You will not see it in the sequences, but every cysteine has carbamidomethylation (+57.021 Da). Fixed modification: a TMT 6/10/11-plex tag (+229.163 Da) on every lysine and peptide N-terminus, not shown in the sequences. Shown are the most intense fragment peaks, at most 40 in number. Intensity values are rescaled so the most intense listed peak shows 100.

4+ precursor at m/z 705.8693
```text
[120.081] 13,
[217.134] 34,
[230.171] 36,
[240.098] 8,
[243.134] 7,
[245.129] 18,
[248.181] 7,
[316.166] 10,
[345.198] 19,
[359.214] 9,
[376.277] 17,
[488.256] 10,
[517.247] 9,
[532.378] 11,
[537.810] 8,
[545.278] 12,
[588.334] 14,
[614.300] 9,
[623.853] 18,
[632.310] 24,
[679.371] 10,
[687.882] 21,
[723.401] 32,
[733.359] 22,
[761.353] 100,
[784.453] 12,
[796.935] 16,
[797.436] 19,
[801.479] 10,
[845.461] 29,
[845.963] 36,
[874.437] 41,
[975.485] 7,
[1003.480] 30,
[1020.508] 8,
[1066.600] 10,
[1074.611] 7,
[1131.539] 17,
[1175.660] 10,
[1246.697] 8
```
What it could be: {"EEGSELEQPFAQATSSVGPDRK": "99%"}
Theoretical neutral mass: 2819.4343 Da
Explained intensity: 92%
Cleavages seen: 17 of 21
Precursor neutral mass: 2819.448 Da
Stretches of unproven order: S15-V17, G18-D20
Ion assignments:
  120.081 F immonium
  217.134 int(PF-CO)
  230.171 cleaved tag
  243.134 int(EL)
  245.129 int(PF)
  316.166 int(PFA)
  359.214 b1
  376.277 y1
  488.256 b2
  532.378 y2
  537.810 y8^2+
  545.278 b3
  588.334 y9^2+
  614.300 b4-H2O
  623.853 y10^2+
  632.310 b4
  679.371 y11-NH3^2+
  687.882 y11^2+
  723.401 y12^2+
  733.359 a5
  761.353 b5
  784.453 y5-NH3
  796.935 y13^2+
  797.436 y13^2+ isotope
  801.479 y5
  845.461 y14^2+
  845.963 y14^2+ isotope
  874.437 b6
  975.485 a7
  1003.480 b7
  1074.611 y8
  1131.539 b8
  1175.660 y9
  1246.697 y10

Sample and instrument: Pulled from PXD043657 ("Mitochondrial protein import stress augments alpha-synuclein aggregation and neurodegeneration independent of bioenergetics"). Biological source: Mus musculus. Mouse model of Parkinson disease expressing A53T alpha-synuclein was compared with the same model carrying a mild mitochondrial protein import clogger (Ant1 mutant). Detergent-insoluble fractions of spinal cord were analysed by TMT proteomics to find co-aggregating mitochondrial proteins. Experimental condition: material: spinal cord, Triton X-100 insoluble fraction; extract: 0.5% Triton X-100 insoluble fraction. The protease used was trypsin. What were the spectra measured on? Orbitrap Fusion Lumos.